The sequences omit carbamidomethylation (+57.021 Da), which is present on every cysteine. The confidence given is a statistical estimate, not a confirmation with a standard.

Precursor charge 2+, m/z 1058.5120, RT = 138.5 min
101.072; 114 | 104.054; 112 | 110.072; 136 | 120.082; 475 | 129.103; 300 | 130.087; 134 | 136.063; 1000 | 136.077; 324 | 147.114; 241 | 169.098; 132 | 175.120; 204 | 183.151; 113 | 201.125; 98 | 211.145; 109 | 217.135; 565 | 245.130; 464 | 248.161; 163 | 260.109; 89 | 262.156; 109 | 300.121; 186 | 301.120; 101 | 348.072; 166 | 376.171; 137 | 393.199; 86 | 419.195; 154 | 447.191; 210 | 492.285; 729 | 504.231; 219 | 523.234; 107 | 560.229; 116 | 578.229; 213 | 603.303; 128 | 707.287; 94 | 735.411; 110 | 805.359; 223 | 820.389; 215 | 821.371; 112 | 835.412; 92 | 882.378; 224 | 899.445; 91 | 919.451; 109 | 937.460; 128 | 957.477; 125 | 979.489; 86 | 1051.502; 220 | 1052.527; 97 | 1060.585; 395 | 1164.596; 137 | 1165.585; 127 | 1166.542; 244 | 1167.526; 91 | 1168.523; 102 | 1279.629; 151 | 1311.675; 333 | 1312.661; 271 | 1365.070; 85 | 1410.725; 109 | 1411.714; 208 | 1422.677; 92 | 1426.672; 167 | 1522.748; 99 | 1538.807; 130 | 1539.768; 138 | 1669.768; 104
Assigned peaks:
- y(1), 147.114
- y(2), 248.161
- y(4), 492.285
- y(6), 735.411
- y(8), 937.460
- y(9), 1051.502
- y(10), 1164.596
- y(11), 1311.675
- y(12), 1410.725
- y(13), 1538.807
- y(14)^2+, 835.412
- y(16)^2+, 957.477
- b(3), 300.121
- b(4), 447.191
- b(5), 578.229
- b(7), 805.359
- y(1)-18, 129.103
- y(1)-17, 130.087
- y(8)-18, 919.451
- b(5)-18, 560.229
- a(4), 419.195
- PFM internal, 376.171
- PFMQ internal, 504.231
- PFMQV internal, 603.303
- imm Q, 101.072
- imm M, 104.054
- imm F, 120.082
Rank 1: SDPFMQVFLNSDKDPFTK (99%)
Modifications: none
Elemental formula: C96H142N22O30S
Calculated monoisotopic mass: 2114.9983 Da
Mass error: +5.3 ppm
Share of listed intensity explained: 43%
Backbone bonds with an ion: 13 of 17
Protein: Tricalbin (TCB1, A0A1D8PEY6)
Residues: 1064-1081
Species: Candida albicans
Precursor neutral mass: 2115.009 Da

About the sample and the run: Species: Candida albicans. Recorded for this sample: material: isolated mitochondria; extract: FASP trypsin digest. For digestion, trypsin was used. Fragmentation by HCD; spectra measured on LTQ Orbitrap Elite.